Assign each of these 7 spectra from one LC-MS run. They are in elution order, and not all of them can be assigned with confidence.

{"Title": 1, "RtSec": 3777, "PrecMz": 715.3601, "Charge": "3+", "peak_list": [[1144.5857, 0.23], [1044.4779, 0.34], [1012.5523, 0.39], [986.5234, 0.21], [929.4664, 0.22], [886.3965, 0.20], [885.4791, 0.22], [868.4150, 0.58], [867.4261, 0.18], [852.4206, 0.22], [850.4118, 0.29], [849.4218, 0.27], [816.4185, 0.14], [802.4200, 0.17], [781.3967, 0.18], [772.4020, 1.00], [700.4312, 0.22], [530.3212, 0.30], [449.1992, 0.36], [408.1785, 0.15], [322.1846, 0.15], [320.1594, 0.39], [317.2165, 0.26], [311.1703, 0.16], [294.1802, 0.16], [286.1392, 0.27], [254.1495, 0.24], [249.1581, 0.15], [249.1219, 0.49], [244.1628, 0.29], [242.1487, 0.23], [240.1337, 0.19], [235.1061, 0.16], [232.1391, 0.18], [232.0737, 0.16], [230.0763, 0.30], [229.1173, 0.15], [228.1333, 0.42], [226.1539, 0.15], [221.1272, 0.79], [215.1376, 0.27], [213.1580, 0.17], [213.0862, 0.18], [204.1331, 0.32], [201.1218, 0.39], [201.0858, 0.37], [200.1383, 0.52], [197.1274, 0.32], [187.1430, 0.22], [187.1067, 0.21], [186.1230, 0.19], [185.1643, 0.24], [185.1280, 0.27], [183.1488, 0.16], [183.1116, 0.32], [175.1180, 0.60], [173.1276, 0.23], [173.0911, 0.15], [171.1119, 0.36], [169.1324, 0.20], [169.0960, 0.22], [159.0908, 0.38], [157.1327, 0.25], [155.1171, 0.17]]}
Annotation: y(1)+ +R (175.1180); y(7)+ (772.4020); y(8)+ +I (885.4791); y(9)+ +T (986.5234); y(11)+ +SA (1144.5857); b(2)+ +AC[+57.0215] (232.0737); b(8)+ (886.3965)
First choice: AC[+57.0215]NC[+57.0215]PVLALSATIGNANQLR selected as M+1 (50%); else AC[+57.0215]N[+0.9840]C[+57.0215]PVLALSATIGNANQLR (25%); else other (25%)
The extra dalton could be deamidation or an isotope peak.

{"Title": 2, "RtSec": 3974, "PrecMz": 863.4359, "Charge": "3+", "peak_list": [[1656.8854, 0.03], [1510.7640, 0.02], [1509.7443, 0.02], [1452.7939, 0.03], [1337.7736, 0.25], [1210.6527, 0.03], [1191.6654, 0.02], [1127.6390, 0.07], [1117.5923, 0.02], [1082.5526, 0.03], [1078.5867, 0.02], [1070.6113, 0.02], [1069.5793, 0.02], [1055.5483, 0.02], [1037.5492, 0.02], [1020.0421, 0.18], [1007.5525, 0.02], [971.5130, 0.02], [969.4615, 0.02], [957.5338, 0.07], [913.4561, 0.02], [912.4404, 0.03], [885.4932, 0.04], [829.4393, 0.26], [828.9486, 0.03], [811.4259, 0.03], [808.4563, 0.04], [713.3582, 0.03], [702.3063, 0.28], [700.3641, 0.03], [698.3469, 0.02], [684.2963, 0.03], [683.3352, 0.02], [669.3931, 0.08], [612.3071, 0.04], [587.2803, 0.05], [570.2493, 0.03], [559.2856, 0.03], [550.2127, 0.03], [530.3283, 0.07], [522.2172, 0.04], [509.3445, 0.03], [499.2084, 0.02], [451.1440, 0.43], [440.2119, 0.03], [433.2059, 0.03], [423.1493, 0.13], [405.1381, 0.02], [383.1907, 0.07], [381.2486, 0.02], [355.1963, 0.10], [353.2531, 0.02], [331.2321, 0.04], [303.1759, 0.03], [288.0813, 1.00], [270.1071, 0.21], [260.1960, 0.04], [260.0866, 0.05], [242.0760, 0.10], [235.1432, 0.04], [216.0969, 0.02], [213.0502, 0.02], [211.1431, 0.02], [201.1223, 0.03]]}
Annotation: y(2)+ +QR (303.1759); y(5)+ +PPD (612.3071); y(6)+ +T (713.3582); y(8)+ +TV (913.4561); y(10)+ +AA (1055.5483); y(14)+ (1452.7939); y(10)-H2O+ (1037.5492)
First choice: ATGTYQQ[+0.9840]SLGGALGNLAATVTPPDQR (15%); else ATGTYQQSLGGALGN[+0.9840]LAATVTPPDQR (15%); else ATGTYQ[+0.9840]QSLGGALGNLAATVTPPDQR (15%); else other (55%)

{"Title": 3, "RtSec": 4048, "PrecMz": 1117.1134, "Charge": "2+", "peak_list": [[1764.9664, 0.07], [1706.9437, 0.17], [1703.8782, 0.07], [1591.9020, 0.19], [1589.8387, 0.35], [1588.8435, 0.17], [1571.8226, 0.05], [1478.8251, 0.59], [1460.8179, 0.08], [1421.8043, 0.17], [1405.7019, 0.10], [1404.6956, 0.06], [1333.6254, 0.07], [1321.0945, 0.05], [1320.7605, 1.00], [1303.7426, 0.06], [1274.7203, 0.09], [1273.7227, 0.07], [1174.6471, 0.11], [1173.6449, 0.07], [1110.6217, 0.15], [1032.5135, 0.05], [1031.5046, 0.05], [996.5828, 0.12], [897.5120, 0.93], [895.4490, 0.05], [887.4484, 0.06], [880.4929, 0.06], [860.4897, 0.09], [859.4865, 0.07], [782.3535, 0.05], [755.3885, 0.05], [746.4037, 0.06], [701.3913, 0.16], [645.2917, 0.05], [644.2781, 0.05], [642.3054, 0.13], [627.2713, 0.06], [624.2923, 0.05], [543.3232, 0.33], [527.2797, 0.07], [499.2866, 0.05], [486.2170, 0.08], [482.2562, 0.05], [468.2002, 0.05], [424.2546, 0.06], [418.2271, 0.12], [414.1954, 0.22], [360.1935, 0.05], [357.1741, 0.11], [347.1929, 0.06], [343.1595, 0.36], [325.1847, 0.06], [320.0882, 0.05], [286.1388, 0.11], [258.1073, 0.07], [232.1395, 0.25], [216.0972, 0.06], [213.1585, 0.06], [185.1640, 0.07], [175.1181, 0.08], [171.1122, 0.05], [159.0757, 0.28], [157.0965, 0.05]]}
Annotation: y(1)+ +R (175.1181); y(2)+ +G (232.1395); y(5)+ +PTL (543.3232); y(7)+ +GT (701.3913); y(9)+ +PV (897.5120); y(10)+ +V (996.5828); y(11)+ +N (1110.6217); y(13)+ +PI (1320.7605); y(14)+ +T (1421.8043); y(15)+ +G (1478.8251); y(16)+ +L (1591.9020); y(17)+ +D (1706.9437); b(2)+ +GV (157.0965); b(3)+ +E[+57.0215] (343.1595); b(4)+ +A (414.1954); b(5)+ +I (527.2797); b(6)+ +D (642.3054); b(7)+ +L (755.3885); b(16)+ (1589.8387); y(9)-NH3+ (880.4929); y(13)-NH3+ (1303.7426); y(15)-H2O+ (1460.8179); b(6)-H2O+ (624.2923); b(9)-H2O+ (895.4490); b(16)-H2O+ (1571.8226); a(5)+ (499.2866); int. GT (159.0757); int. LG (171.1122); int. E[+57.0215]A (258.1073); int. VE[+57.0215] (286.1388); int. PIN (325.1847); int. VE[+57.0215]A (357.1741); int. PINV (424.2546); int. E[+57.0215]AID (486.2170)
First choice: GVE[+57.0215]AIDLGTPINVPVGTPTLGR (60%); else [+57.0215]-GVEAIDLGTPINVPVGTPTLGR (15%); else other (25%)
The doubt is over which residue is modified.

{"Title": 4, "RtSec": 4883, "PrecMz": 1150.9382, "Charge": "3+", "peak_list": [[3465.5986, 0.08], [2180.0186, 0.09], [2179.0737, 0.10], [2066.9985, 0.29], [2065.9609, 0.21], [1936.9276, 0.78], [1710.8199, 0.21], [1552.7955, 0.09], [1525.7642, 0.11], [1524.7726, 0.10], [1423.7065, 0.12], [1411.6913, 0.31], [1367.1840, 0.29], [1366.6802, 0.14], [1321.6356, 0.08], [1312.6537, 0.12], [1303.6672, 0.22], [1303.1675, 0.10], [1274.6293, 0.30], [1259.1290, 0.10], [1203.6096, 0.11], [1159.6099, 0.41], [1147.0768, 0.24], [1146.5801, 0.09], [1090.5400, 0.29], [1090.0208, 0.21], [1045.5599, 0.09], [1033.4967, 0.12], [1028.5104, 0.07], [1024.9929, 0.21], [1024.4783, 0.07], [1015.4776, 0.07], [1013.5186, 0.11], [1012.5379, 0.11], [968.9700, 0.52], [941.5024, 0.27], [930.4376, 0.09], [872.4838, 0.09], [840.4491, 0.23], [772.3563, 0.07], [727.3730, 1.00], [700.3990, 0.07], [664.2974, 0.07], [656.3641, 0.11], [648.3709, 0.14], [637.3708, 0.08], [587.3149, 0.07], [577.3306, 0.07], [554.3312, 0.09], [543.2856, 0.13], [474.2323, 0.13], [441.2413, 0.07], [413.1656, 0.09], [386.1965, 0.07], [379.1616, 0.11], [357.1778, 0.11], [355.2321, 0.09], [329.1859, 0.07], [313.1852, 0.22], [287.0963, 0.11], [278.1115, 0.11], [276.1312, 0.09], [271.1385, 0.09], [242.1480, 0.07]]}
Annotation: y(5)+ (543.2856); y(7)+ +PS (727.3730); y(8)+ +L (840.4491); y(9)+ +T (941.5024); y(10)+ +A (1012.5379); y(11)+ +F (1159.6099); y(12)+ +D (1274.6293); y(13)+ +H (1411.6913); y(14)+ +L (1524.7726); y(16)+ +GE (1710.8199); y(18)+ +PE (1936.9276); y(18)++ (968.9700); y(19)+ +E (2065.9609); y(19)++ (1033.4967); y(20)+ +L (2179.0737); y(20)++ (1090.0208); y(21)++ +I (1146.5801); y(26)++ (1366.6802); b(10)+ (1045.5599); y(19)-H2O++ (1024.4783); y(19)-NH3++ (1024.9929); b(5)-H2O+ (587.3149); b(6)-H2O+ (700.3990); int. QL (242.1480); int. AAQ (271.1385); int. YN (278.1115); int. AQL (313.1852); int. QLI (355.2321); int. YNT (379.1616); int. EPEG (413.1656); y(21)++ iso1 (1147.0768); y(26)++ iso1 (1367.1840); y(14)+ iso1 (1525.7642)
First choice: LLYNTLGAAQLILEPEGELHDFATLPSPEAAR selected as M+1 (98%)
Modified residues: none | Formula: C156H245N39O49 | Calculated mass: 3448.7878 Da | Cleavages seen: 16 of 31

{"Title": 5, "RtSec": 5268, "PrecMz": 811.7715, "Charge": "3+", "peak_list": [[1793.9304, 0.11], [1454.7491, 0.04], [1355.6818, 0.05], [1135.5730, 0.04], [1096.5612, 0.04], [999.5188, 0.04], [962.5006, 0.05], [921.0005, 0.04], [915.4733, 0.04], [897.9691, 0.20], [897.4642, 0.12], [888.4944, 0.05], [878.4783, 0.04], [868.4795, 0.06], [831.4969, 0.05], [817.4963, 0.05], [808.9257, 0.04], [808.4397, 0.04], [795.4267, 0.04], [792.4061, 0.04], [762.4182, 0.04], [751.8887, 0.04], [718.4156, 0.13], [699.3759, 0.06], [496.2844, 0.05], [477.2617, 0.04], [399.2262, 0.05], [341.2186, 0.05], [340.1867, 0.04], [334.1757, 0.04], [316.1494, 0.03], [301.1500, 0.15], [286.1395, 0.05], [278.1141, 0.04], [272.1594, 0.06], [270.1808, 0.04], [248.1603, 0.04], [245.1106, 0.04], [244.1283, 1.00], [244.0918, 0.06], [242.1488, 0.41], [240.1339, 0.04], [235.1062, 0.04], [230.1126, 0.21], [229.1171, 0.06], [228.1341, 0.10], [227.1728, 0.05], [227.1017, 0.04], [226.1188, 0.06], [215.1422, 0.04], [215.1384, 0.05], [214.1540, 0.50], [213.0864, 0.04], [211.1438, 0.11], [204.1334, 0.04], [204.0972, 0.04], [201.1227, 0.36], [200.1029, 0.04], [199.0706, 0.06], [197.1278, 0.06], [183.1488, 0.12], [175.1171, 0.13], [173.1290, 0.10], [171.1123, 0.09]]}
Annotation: y(2)+ +TK (248.1603); y(8)+ (999.5188); y(11)+ +LQD (1355.6818); y(12)+ +V (1454.7491); y(13)++ +E (792.4061); y(15)+ +PL (1793.9304); y(15)++ (897.4642); y(19)++ (1096.5612); b(1)+ +[+57.0215]-I (171.1123); b(2)+ +A (242.1488); b(3)+ +V (341.2186); b(20)-NH3++ (1135.5730); a(2)+ (214.1540); int. AVG (228.1341); int. VGL (270.1808); int. LEP (340.1867); int. VGLE (399.2262); y(15)++ iso1 (897.9691)
First choice: [+57.0215]-IAVGLEPLEVLQDKFEEAFTK (40%); else other (60%)

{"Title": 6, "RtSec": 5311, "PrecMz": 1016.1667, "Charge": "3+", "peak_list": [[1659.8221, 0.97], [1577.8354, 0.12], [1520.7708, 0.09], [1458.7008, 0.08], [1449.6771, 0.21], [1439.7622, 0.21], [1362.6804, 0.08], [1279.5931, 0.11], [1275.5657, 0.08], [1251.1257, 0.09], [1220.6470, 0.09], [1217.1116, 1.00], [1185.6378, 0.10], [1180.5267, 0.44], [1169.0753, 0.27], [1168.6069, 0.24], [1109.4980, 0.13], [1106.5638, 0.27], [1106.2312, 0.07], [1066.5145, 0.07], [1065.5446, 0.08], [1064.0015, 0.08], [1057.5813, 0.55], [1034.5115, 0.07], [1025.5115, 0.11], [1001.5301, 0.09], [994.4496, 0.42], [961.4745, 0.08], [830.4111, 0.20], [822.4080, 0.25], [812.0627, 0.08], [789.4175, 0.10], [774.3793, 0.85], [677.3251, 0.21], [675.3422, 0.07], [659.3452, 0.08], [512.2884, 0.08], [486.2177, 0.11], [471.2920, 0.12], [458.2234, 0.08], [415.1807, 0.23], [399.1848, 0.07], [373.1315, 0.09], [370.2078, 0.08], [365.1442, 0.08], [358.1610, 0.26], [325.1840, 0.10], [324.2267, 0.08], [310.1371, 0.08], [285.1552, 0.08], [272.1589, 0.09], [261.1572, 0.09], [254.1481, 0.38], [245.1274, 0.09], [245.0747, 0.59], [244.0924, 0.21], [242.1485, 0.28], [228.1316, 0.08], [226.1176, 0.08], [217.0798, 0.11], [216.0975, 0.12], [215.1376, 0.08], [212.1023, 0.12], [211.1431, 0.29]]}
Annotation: y(6)+ (822.4080); y(8)+ +GD (994.4496); y(9)+ +D (1109.4980); y(10)+ +A (1180.5267); y(11)+ +V (1279.5931); y(13)+ +GL (1449.6771); y(15)+ +PL (1659.8221); y(15)++ (830.4111); y(17)++ +FD (961.4745); y(22)++ (1217.1116); b(2)+ +DE (245.0747); b(3)+ +L (358.1610); b(4)+ +G (415.1807); b(5)+ +A (486.2177); y(5)-NH3+ (677.3251); a(2)+ (217.0798); a(5)+ (458.2234); int. PL (211.1431); int. DQ-CO (216.0975); int. QP (226.1176); int. LGA (242.1485); int. DQ (244.0924); int. LGAQ (370.2078); int. DQE (373.1315); int. PPLGF (512.2884)
First choice: DELGAQPPLGFFDPLGLVADGDQEKFDR (90%)
Modified residues: none | Formula: C137H204N34O45 | Calculated mass: 3045.4720 Da | Error: +2.1 ppm | Cleavages seen: 13 of 27 | Termini: one end was not made by the enzyme

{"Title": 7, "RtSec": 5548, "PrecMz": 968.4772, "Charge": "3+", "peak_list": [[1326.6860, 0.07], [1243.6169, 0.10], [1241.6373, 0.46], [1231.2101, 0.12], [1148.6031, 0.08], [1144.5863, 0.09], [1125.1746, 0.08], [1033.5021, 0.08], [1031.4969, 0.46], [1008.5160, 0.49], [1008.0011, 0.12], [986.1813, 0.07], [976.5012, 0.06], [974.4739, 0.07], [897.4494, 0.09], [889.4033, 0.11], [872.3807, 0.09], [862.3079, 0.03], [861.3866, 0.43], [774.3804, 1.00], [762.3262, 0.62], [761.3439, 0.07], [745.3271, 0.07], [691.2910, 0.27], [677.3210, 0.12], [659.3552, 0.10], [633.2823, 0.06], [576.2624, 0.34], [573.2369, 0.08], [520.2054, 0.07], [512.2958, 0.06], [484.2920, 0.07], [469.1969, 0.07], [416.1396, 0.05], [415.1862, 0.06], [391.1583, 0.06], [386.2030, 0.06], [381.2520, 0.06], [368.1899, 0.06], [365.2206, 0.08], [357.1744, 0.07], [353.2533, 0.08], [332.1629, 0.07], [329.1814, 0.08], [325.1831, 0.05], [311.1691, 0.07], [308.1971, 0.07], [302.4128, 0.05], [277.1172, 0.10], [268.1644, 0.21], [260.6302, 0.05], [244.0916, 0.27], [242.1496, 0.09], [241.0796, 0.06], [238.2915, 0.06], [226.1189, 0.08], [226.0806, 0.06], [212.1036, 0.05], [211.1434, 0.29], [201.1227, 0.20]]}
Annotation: y(5)+ (576.2624); y(6)+ +D (691.2910); y(7)+ +A (762.3262); y(8)+ +V (861.3866); y(9)+ +L (974.4739); y(10)+ +G (1031.4969); y(11)+ +L (1144.5863); y(12)+ +P (1241.6373); y(19)++ (1008.0011); b(2)+ +FE (277.1172); b(3)+ +N (391.1583); b(4)+ +E (520.2054); b(5)+ +L (633.2823); b(7)+ +GA (761.3439); b(8)+ +Q (889.4033); y(3)-H2O+ (386.2030); b(8)-NH3+ (872.3807); int. PL (211.1434); int. EN-H2O (226.0806); int. QP (226.1189); int. LGA (242.1496); int. EN (244.0916); int. PLG (268.1644); int. PPL (308.1971); int. NEL (357.1744); int. DGDQ (416.1396); int. PPLGFF (659.3552)
First choice: FENELGAQPPLGFFDPLGLVADGDQEK (99%)
Modified residues: none | Formula: C132H195N31O43 | Calculated mass: 2902.4025 Da | Error: +2.5 ppm | Cleavages seen: 14 of 26 | Termini: one end was not made by the enzyme

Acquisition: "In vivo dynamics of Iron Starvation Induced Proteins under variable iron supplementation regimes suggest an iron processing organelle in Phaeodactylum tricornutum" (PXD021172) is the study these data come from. Sample species: Phaeodactylum tricornutum. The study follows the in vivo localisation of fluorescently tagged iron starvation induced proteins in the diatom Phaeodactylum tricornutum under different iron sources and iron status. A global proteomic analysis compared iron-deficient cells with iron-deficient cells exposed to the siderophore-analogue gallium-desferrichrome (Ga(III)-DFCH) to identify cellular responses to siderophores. Cells grown in Mf medium, then 3 days iron-deficient ± 1 µM Ga(III)-DFCH; sonication with digitonin, acetone precipitation, trypsin digestion, ZipTip desalting; nanoLC C18 50 cm, 2 h gradient, Q Exactive Plus, HCD Top20 DDA. Sample conditions: material: cells. Proteins were cut into peptides with trypsin. The instrument was Q Exactive Plus.